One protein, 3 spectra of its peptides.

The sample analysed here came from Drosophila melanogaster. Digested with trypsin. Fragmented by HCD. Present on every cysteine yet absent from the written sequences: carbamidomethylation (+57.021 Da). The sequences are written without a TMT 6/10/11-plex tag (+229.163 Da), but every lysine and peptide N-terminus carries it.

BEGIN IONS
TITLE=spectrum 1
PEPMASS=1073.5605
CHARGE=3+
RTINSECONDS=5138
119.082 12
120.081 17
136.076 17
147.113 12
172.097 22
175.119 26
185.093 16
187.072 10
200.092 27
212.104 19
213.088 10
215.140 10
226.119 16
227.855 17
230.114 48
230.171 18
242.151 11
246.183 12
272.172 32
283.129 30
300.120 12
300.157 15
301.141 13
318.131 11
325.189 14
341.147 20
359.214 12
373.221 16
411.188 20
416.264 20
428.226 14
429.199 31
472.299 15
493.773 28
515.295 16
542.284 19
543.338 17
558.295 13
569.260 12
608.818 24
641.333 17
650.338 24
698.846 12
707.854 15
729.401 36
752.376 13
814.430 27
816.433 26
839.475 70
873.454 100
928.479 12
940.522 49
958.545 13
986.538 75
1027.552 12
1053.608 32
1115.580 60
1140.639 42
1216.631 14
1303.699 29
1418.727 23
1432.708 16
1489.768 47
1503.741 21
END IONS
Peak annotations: 175.12: y(1) +R, 272.17: y(2) +P, 373.22: y(3) +T, 515.30: y(5) +AA, 839.48: y(8) +PQV, 940.52: y(9) +T, 1053.61: y(10) +I, 1140.64: y(11) +S, 1303.70: y(12) +Y, 1418.73: y(13) +D, 1489.77: y(14) +A, 359.21: b(1) +E, 472.30: b(2) +I, 543.34: b(3) +A, 729.40: b(5) +GE, 816.43: b(6) +S, 873.45: b(7) +G, 986.54: b(8) +I, 1115.58: b(9) +E, 1216.63: b(10) +T, 1432.71: b(12) +TD, 1503.74: b(13) +A, 958.55: a(8), 187.07: int GE, 215.14: int IT, 226.12: int PQ, 242.15: int IAG, 300.12: int TTD-H2O, 300.16: int GIE, 318.13: int TTD, 325.19: int PQV, 136.08: imm(Y), 230.17: tag ion
Top candidate: EIAGESGIETTDALLADYSITPQVAATPR
Estimated confidence: secure

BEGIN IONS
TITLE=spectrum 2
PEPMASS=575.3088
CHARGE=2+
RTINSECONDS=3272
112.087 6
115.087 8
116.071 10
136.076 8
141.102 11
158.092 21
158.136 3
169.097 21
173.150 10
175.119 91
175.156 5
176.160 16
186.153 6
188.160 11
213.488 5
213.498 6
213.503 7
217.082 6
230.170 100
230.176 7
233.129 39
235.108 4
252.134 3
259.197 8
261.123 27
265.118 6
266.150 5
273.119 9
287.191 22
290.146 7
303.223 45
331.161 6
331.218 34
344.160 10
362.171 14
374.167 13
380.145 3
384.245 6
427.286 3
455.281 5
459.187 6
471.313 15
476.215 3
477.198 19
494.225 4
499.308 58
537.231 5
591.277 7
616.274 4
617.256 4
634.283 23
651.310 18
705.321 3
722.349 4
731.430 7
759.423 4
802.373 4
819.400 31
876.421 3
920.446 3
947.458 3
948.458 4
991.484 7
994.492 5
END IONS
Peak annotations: 175.12: y(1) +R, 290.15: y(2) +D, 651.31: y(5) +PYT, 722.35: y(6) +A, 819.40: y(7) +P, 331.22: b(1) +T, 499.31: b(3) +PA, 759.42: b(5) +PY, 158.09: y(1)-NH3, 273.12: y(2)-NH3, 374.17: y(3)-NH3, 537.23: y(4)-NH3, 634.28: y(5)-NH3, 705.32: y(6)-NH3, 802.37: y(7)-NH3, 303.22: a(1), 471.31: a(3), 731.43: a(5), 141.10: int PA-CO, 169.10: int PA, 217.08: int TD, 233.13: int PY-CO, 261.12: int PY, 265.12: int YT, 266.15: int PAP, 344.16: int PYT-H2O, 362.17: int PYT, 380.15: int YTD, 477.20: int PYTD, 112.09: imm(R-NH3), 136.08: imm(Y), 230.17: tag ion
Top candidate: TPAPYTDR
Estimated confidence: secure

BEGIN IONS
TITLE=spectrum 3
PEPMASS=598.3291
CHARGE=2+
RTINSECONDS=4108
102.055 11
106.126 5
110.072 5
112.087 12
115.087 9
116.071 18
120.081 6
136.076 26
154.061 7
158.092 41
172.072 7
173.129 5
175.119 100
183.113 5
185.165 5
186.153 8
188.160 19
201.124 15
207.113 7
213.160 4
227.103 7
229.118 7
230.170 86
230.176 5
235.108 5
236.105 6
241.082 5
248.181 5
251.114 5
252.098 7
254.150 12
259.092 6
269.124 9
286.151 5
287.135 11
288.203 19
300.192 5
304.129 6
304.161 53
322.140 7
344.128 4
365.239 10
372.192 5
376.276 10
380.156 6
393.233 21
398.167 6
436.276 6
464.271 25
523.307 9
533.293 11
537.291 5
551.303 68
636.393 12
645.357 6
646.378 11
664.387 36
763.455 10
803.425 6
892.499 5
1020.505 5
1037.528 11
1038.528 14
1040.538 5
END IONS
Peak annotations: 175.12: y(1) +R, 304.16: y(2) +E, 645.36: y(5) +LVE, 803.43: y(7) +AS, 393.23: b(1) +Y, 464.27: b(2) +A, 551.30: b(3) +S, 664.39: b(4) +L, 763.46: b(5) +V, 892.50: b(6) +E, 158.09: y(1)-NH3, 286.15: y(2)-H2O, 287.14: y(2)-NH3, 533.29: b(3)-H2O, 646.38: b(4)-H2O, 365.24: a(1), 436.28: a(2), 523.31: a(3), 636.39: a(4), 173.13: int SL-CO, 183.11: int SL-H2O, 185.17: int LV-CO, 201.12: int SL, 213.16: int LV, 229.12: int VE, 241.08: int EE-H2O, 259.09: int EE, 300.19: int SLV, 102.06: imm(E), 112.09: imm(R-NH3), 136.08: imm(Y), 230.17: tag ion
Top candidate: YASLVEER
Estimated confidence: secure

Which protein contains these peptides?
Cell division cycle 5, isoform A (Cdc5, Q9W0R0).

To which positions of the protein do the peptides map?
EIAGESGIETTDALLADYSITPQVAATPR (318-346), TPAPYTDR (347-354), YASLVEER (781-788).

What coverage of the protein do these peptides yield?
The peptides cover 45 of the 814 residues, i.e. 6%.